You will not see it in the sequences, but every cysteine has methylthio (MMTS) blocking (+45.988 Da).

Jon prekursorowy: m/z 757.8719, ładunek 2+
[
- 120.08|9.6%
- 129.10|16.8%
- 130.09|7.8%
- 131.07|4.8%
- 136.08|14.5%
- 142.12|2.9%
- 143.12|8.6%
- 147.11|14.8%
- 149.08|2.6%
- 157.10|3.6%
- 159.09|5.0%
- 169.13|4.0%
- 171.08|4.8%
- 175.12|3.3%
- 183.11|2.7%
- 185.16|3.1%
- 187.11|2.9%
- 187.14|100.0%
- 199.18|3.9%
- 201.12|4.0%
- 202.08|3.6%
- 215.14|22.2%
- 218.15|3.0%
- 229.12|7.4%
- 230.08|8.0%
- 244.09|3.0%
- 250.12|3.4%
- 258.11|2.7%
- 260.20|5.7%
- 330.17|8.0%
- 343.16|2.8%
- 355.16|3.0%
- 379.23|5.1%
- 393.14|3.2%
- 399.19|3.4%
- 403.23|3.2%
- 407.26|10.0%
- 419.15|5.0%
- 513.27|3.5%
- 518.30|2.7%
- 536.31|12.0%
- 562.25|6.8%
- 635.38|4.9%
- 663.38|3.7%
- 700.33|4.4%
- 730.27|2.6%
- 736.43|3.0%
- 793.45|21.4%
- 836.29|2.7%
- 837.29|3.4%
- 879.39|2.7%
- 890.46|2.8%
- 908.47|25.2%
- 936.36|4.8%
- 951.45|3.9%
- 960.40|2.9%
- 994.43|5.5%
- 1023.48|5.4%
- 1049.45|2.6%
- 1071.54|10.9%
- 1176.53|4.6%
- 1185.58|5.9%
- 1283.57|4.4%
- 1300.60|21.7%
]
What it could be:
* TLDNYDGTVEFLK (99%)
Monoisotopic mass: 1513.7300 Da; Explained intensity: 72%; Cleavages seen: 11 of 12; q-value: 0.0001
Peak identities: 120.08 Imm-F, 129.10 y1-H2O+, 130.09 y1-NH3+, 136.08 Imm-Y, 147.11 y1+, 183.11 internal-TV-H2O, 187.14 a2+, 201.12 internal-TV, 202.08 internal-DN-CO, 215.14 b2+, 229.12 internal-LD, 230.08 internal-DN, 260.20 y2+, 330.17 b3+, 343.16 internal-LDN, 393.14 internal-DNY, 407.26 y3+, 518.30 y4-H2O+, 536.31 y4+, 635.38 y5+, 736.43 y6+, 793.45 y7+, 890.46 y8-H2O+, 908.47 y8+, 1071.54 y9+, 1185.58 y10+, 1283.57 y11-NH3+, 1300.60 y11+

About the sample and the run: Sample from Marchantia polymorpha. Protein cleavage by trypsin. These are HCD spectra acquired on Orbitrap Exploris 480.